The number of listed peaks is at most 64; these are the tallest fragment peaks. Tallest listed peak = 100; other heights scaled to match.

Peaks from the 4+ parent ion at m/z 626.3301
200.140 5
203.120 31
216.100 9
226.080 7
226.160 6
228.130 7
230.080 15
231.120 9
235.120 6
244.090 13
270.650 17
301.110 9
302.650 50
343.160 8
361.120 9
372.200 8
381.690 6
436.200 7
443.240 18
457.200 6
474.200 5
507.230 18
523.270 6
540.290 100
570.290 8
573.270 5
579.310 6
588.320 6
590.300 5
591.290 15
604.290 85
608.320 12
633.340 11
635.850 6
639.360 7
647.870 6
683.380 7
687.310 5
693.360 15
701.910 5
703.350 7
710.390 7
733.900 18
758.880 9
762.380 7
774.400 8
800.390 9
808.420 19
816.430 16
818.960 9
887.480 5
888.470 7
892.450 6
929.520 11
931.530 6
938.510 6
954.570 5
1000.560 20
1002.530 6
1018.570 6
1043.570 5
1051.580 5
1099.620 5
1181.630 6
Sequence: VMDNLNLPKPHQIDIAVPANM(ox)R [90%]
Chemical formula: C108H180N32O32S2
Intensity explained: 57%
Bonds covered: 10 of 21
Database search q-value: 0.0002
From protein: Persulfide dioxygenase ETHE1, mitochondrial (Ethe1, A6J903)
Position in protein: 225-246
Ion assignments: 203.120 [a2] | 231.120 [b2] | 270.650 [y5-CH4SO++] | 302.650 [y5++] | 343.160 [internal DNL] | 361.120 [internal MDN] | 372.200 [y3-CH4SO] | 436.200 [y3] | 443.240 [y4-CH4SO] | 474.200 [internal MDNL] | 507.230 [y4] | 540.290 [y5-CH4SO] | 573.270 [b5] | 591.290 [internal PHQID] | 604.290 [y5] | 639.360 [y6-CH4SO] | 687.310 [b6] | 703.350 [y6] | 774.400 [y7] | 800.390 [b7] | 808.420 [b14++] | 887.480 [y8] | 938.510 [y9-CH4SO]

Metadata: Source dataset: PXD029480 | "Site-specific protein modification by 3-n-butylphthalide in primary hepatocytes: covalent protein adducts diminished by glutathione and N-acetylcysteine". The analysed material came from Rattus norvegicus. The digesting enzyme was trypsin. Instrument of acquisition: Q Exactive HF-X.